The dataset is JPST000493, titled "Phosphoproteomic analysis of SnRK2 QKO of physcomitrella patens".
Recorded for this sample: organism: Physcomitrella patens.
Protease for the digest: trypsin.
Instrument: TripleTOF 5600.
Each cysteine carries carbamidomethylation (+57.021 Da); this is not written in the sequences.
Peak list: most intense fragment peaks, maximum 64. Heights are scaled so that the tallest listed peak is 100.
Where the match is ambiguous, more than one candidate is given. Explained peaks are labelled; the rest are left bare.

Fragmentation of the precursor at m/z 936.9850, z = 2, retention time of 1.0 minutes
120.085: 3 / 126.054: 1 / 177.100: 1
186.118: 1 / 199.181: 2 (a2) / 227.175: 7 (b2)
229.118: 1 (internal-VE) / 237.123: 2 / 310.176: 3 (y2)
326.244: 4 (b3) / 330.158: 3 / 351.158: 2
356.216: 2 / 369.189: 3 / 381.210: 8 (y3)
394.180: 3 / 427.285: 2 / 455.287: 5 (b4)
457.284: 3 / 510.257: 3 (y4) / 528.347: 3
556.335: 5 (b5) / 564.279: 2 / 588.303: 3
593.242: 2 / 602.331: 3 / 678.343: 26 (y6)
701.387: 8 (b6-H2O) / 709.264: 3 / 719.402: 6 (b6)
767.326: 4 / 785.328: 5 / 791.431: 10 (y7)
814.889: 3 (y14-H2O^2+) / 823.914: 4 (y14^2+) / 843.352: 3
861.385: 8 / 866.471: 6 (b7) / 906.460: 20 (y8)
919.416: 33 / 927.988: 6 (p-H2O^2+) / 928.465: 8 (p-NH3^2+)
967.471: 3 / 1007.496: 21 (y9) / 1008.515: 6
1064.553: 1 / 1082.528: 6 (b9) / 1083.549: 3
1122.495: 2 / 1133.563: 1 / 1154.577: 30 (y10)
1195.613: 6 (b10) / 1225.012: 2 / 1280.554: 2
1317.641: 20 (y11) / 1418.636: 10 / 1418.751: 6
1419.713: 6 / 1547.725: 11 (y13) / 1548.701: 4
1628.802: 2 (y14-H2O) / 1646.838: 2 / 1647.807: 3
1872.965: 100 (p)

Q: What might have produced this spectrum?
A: LLVETYFTDLPAEAYK (prob. 0.99)

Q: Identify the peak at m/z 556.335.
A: What appears at m/z 556.335 is b5, namely the first 5 residues (LLVET), charge 1+.